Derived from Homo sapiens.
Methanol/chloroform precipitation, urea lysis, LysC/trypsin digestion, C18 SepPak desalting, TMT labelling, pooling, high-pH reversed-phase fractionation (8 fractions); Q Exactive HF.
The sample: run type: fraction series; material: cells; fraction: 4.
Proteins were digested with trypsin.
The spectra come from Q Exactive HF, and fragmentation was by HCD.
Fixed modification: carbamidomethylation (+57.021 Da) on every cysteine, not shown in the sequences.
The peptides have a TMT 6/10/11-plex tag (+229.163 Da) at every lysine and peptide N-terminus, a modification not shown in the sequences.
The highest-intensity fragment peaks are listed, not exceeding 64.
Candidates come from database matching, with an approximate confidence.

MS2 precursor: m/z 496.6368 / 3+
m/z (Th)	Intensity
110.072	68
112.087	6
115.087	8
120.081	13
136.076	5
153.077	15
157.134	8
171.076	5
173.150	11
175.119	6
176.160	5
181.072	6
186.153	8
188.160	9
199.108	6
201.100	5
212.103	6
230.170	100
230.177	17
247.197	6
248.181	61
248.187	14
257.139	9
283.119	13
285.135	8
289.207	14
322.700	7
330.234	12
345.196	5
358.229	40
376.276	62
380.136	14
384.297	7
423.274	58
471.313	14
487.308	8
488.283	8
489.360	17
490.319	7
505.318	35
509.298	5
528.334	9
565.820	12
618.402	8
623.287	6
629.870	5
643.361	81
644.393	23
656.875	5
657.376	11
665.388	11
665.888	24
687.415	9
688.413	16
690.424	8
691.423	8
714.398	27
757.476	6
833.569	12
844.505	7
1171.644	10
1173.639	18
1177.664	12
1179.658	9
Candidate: QIGDALREK, 0.99
Molecular formula: C59[13C]8H116N16[15N]2O19 | Calculated monoisotopic mass: 1486.8873 Da | Share of listed intensity explained: 46% | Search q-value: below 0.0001 | From protein: Alpha-aminoadipic semialdehyde dehydrogenase (ALDH7A1, P49419) | Position in protein: 116-124
Fragment ions: 112.09 Imm-R-NH3 | 230.17 cleaved tag | 322.70 y3-NH3²⁺ | 330.23 a1 | 358.23 b1 | 376.28 y1 | 423.27 y5²⁺ | 471.31 b2 | 487.31 y2-H2O | 505.32 y2 | 509.30 y7²⁺ | 528.33 b3 | 643.36 b4 | 644.39 y3-NH3 | 714.40 b5 | 757.48 y4-NH3